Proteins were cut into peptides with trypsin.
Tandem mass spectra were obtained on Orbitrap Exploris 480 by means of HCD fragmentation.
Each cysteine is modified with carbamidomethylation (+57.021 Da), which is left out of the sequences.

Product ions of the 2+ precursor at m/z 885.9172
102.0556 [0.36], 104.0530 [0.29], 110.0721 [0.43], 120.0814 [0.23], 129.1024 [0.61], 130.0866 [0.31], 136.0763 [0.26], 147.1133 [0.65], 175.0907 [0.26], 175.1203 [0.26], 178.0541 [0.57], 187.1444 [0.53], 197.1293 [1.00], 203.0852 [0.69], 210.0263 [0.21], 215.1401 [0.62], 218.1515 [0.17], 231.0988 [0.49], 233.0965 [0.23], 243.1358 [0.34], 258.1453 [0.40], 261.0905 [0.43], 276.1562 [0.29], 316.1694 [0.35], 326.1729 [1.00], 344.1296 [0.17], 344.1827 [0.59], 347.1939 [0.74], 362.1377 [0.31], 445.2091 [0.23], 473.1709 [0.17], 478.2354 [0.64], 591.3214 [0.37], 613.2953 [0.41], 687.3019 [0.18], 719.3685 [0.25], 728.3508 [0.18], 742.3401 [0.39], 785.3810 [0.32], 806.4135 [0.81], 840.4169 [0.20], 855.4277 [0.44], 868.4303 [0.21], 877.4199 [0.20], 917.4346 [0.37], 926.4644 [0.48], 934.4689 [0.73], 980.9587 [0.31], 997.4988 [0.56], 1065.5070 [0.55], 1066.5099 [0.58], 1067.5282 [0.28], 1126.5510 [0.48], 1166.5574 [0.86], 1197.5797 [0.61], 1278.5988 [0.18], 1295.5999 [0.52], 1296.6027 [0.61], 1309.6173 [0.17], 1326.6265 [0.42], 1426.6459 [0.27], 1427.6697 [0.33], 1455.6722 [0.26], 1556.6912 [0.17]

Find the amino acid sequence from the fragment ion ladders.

A precursor at m/z 885.9172 with charge 2+ means a neutral mass of 1769.820 Da.

y ions, from the C-terminus, starting at water plus a proton (19.018):
y1 147.1133: +128.0955 = K
y2 218.1515: +71.0382 = A
y3 347.1939: +129.0424 = E
y5 613.2953: +266.1014 = perhaps E + H (order unknown)
y6 742.3401: +129.0448 = E
y7 855.4277: +113.0876 = L/I
y8 926.4644: +71.0367 = A
y9 997.4988: +71.0344 = A
y10 1126.5510: +129.0522 = E
y11 1197.5797: +71.0287 = A
y12 1326.6265: +129.0468 = E
y13 1455.6722: +129.0457 = E
MH+ - last y ion: 315.15 = a gap, left open

b series | from N-terminus | start H+ (1.007):
b2 203.0852: +202.0779 = perhaps A + M, or D + S, or T + T (order unknown)
b3 316.1694: +113.0842 = L/I
b4 445.2091: +129.0397 = E
b 1295.5999: +850.3908 = a gap, left open

From b 1295.5999, y 613.2953 and the neutral mass: 137.06 = H
From b 1295.5999, y 347.1939 and the neutral mass: 129.04 = E

Together the steps give [gap 202.0779]LEEAEAALEHEEAK, with each open stretch written as its mass. Mass does not tell L from I, so L stands for either.

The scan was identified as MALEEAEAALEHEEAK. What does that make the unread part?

- MA: calculated 202.078, observed 202.0779
Whole peptide: calculated 1769.814 Da, measured 1769.820.

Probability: 0.99
Fragment assignments: 102.0556 = imm. E, 104.0530 = imm. M, 110.0721 = imm. H, 129.1024 = y1-H2O, 130.0866 = y1-NH3, 147.1133 = y1, 175.0907 = a2, 203.0852 = b2, 218.1515 = y2, 316.1694 = b3, 347.1939 = y3, 445.2091 = b4, 613.2953 = y5, 742.3401 = y6, 855.4277 = y7, 926.4644 = y8, 997.4988 = y9, 1126.5510 = y10, 1197.5797 = y11, 1295.5999 = b12, 1296.6027 = b12 isotope, 1326.6265 = y12, 1455.6722 = y13
Likely also present: LTEMETMQSQLMAEK (2+), giving 215.1401 = b2, 276.1562 = y2, 344.1827 = b3, 478.2354 = y4, 591.3214 = y5, 806.4135 = y7, 934.4689 = y8, 1065.5070 = y9, 1166.5574 = y10, 1426.6459 = y12